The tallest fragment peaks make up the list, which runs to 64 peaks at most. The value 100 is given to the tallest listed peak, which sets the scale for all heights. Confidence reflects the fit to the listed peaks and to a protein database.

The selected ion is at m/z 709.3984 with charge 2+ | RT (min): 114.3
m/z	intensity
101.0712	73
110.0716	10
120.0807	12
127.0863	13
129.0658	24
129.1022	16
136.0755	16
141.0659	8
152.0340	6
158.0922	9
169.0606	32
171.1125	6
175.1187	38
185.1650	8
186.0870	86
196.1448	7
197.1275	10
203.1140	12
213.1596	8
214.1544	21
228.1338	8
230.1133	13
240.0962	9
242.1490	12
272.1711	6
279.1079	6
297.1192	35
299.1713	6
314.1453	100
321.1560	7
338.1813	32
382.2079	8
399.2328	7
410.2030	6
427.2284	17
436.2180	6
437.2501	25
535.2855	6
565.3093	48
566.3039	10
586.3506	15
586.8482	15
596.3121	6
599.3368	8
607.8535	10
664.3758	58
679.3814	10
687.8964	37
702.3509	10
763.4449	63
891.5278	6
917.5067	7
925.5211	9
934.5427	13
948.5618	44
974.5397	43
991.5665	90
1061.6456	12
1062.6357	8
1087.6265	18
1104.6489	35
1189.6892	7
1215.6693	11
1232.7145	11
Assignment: GQQIGK[+43.0058]VVQVYR
Conf.: very high
Close rivals: none
Explained intensity: 69%
Bonds covered: 10 of 11
Explained peaks: 175.1187 (y1+), 338.1813 (y2+), 437.2501 (y3+), 565.3093 (y4+), 664.3758 (y5+), 763.4449 (y6+), 934.5427 (y7+), 991.5665 (y8+), 1104.6489 (y9+), 1232.7145 (y10+), 186.0870 (b2+), 314.1453 (b3+), 427.2284 (b4+), 321.1560 (y2-NH3+), 974.5397 (y8-NH3+), 1087.6265 (y9-NH3+), 169.0606 (b2-NH3+), 297.1192 (b3-NH3+), 410.2030 (b4-NH3+), 158.0922 (a2+), 399.2328 (a4+), 171.1125 (internal-IG), 214.1544 (internal-QI-CO), 228.1338 (internal-VQ), 242.1490 (internal-QI), 299.1713 (internal-QIG), 101.0712 (imm(Q)), 136.0755 (imm(Y))

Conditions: In terms of species, the sample is from Homo sapiens. The sample: strain: LoVo. The sample was digested using trypsin. Fragmented using HCD.